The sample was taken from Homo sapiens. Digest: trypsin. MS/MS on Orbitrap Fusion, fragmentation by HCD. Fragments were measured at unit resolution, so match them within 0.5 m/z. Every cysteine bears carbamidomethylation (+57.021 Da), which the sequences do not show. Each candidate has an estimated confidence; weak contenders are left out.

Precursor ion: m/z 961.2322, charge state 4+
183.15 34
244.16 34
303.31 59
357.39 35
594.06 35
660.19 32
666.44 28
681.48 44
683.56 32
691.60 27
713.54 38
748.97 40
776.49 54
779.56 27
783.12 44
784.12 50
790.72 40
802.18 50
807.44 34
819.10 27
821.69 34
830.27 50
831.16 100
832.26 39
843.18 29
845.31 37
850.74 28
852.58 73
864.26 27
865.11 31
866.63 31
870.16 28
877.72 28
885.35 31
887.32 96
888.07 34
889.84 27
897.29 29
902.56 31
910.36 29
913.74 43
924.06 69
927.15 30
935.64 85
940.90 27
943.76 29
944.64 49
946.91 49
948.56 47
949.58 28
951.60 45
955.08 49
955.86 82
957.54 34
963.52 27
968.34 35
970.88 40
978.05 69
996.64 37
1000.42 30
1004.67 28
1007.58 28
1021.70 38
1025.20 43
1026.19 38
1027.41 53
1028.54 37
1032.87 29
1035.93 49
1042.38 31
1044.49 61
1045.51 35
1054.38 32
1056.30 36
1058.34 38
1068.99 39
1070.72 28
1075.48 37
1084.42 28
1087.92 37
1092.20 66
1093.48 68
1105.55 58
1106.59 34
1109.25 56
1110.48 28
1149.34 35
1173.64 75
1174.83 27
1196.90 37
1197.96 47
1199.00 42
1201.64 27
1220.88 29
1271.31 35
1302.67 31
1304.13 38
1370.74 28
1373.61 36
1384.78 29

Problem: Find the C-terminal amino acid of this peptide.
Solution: Arginine [R].

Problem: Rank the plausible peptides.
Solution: (pyro)-QKTENVFVDEPLIHATTYIPLM(ox)DNADSSPVVDKR
Estimated confidence: 90%

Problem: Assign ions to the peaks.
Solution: y2 303.31 | b6-NH3 666.44 | y6 713.54 | b13^2+ 748.97 | y8 887.32 | y17^2+ 968.34 | b18^2+ 1035.93 | b9 1044.49 | b9 iso1 1045.51 | b19^2+ 1092.20 | y21^2+ or b10 1173.64 | y32^3+ 1201.64 | y12 1302.67

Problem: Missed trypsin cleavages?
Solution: 2, located after K2 and K33.